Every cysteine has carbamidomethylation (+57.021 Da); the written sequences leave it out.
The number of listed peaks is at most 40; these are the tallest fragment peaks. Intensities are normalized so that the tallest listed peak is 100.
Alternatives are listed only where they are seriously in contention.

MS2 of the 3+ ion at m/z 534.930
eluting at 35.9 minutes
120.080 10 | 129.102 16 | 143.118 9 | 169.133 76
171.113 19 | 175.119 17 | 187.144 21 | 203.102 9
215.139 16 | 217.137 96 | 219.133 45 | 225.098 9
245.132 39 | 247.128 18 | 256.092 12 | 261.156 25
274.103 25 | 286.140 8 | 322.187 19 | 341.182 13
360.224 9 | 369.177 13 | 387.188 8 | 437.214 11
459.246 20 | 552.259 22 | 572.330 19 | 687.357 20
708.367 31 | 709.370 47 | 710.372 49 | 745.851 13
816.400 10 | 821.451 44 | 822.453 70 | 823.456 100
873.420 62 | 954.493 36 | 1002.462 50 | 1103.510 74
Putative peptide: IGDTLTEGEDLHFR (confident)
Mods: none
Elemental formula: C69H107N19O25
Matched intensity: 35%
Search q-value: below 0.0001
Organism: Prevotella intermedia
What each peak is:
ion	m/z
y9	1103.510
y7	873.420
y8	1002.462
int GDT	274.103
y9++	552.259
y3	459.246
y5	687.357
y2	322.187
b2	171.113
y4	572.330
y1	175.119
b4-H2O	369.177
int GDT-H2O	256.092
y7++	437.214
imm(F)	120.080
y6	816.400
a2	143.118
b4	387.188
b3	286.140

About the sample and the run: Source species: Prevotella intermedia ATCC 25611 = DSM 20706. Sample conditions: strain: ATCC 25611; medium: brain-heart infusion and tryptic soy broth with hemin, vitamin K and cysteine; time: 24 h growth. Digestion enzyme: trypsin. Instrument | Orbitrap Fusion Lumos.